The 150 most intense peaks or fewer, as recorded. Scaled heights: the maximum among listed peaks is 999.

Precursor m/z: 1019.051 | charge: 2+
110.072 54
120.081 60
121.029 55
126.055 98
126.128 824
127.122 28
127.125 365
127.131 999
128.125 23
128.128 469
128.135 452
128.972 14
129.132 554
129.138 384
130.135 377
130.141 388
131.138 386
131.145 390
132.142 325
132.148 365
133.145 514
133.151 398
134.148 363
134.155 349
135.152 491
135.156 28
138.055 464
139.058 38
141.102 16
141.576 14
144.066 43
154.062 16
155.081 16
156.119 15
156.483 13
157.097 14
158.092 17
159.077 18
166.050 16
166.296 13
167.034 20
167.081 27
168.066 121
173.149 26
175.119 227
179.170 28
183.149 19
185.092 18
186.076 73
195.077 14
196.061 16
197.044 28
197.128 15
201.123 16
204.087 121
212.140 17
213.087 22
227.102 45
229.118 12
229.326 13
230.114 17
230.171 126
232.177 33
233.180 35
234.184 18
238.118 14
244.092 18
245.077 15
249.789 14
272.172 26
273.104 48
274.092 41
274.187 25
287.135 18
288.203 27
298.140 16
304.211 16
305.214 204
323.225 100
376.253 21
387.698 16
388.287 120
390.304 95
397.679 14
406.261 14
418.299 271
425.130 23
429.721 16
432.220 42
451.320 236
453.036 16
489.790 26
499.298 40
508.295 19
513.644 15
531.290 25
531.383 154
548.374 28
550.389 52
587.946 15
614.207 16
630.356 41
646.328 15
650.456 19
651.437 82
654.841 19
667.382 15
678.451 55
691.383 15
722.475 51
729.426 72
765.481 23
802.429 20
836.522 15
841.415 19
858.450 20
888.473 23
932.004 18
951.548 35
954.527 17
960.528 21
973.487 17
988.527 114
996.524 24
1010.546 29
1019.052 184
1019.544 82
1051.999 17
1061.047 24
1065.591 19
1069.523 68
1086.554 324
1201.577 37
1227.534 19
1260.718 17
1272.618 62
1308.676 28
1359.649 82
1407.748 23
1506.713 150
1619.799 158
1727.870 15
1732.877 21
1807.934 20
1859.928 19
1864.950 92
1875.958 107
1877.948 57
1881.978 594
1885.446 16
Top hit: [TMTpro]-LLFSADNNEVVVGAER, probability 99%
Formula: C83[13C]7H146N22[15N]2O29 | Monoisotopic mass: 2036.0863 Da | Share of listed intensity explained: 71% | Cleavages seen: 12 of 15 | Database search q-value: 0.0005
Peak assignments:
- imm(F), 120.08
- tag reporter, 126.13
- tag reporter, 127.12
- tag reporter, 127.13
- tag reporter, 127.13
- tag reporter, 128.13
- tag reporter, 128.13
- tag reporter, 128.14
- tag reporter, 129.13
- tag reporter, 129.14
- tag reporter, 130.14
- tag reporter, 130.14
- tag reporter, 131.14
- tag reporter, 131.15
- tag reporter, 132.14
- tag reporter, 132.15
- tag reporter, 133.15
- tag reporter, 133.15
- tag reporter, 134.15
- tag reporter, 134.16
- tag reporter, 135.15
- tag reporter, 135.16
- y1-17, 158.09
- y1, 175.12
- y2-17, 287.14
- whole tag, 305.21
- a1, 390.30
- b1, 418.30
- y4, 432.22
- y5, 531.29
- b2, 531.38
- y6, 630.36
- a3, 650.46
- b3, 678.45
- y7, 729.43
- b4, 765.48
- b5, 836.52
- b6, 951.55
- precursor-17(2+), 1010.55
- precursor(2+), 1019.05
- b7, 1065.59
- y10-17, 1069.52
- y10, 1086.55
- y11, 1201.58
- y12, 1272.62
- b9, 1308.68
- y13, 1359.65
- b10, 1407.75
- y14, 1506.71
- y15, 1619.80

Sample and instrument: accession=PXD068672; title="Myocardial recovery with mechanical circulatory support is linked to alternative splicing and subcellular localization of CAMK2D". The analysed material came from Homo sapiens. The sample: material: left ventricular myocardium. Protease used: trypsin. Instrument for these spectra: Q Exactive HF-X. Peaks come from MaxQuant's processed lists, in which most multiply charged fragments are given as 1+.